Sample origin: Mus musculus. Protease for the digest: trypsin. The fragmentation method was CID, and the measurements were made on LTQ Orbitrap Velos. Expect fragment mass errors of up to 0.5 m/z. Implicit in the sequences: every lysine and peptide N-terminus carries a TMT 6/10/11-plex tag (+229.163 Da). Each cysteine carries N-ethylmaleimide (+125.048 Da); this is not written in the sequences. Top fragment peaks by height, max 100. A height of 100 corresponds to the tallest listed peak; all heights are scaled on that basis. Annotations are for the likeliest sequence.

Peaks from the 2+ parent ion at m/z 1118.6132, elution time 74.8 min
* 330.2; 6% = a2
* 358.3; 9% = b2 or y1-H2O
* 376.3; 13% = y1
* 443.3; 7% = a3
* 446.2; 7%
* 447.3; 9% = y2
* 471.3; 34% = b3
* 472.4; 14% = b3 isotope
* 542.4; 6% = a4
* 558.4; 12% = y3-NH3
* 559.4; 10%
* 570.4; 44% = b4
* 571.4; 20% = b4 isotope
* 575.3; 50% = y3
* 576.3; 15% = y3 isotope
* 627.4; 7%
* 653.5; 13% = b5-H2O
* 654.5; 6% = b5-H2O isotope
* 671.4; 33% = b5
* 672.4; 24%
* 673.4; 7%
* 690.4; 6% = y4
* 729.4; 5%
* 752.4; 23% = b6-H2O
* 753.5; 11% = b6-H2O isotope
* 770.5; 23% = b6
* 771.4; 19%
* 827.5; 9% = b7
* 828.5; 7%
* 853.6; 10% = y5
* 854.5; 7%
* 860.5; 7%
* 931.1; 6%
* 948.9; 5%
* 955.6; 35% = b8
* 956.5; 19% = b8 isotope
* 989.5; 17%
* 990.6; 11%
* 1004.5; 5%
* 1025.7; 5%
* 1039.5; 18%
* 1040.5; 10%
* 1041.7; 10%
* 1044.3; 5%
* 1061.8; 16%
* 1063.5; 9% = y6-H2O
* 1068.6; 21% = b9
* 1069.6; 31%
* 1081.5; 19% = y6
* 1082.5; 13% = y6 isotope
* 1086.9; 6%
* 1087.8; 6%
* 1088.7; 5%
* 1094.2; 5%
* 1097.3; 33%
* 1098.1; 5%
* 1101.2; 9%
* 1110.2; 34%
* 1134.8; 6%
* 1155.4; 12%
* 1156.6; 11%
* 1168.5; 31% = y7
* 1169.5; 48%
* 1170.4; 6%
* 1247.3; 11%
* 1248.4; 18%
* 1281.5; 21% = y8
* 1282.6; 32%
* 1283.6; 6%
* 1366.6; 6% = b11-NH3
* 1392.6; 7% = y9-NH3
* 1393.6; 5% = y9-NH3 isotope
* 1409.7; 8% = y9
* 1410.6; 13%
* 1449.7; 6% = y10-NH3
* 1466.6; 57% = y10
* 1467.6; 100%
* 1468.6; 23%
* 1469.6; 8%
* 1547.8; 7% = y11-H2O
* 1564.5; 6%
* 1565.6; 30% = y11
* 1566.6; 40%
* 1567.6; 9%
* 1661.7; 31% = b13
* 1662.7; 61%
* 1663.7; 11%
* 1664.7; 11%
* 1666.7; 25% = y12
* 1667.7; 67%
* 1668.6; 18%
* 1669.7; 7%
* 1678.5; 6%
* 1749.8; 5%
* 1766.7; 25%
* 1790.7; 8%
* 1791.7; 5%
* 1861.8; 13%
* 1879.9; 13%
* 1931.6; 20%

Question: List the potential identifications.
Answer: GALVTVGQLSCYDQAK (99%)

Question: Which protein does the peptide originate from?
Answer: Mitochondrial dicarboxylate carrier (Slc25a10, Q9QZD8), residues 170 to 185.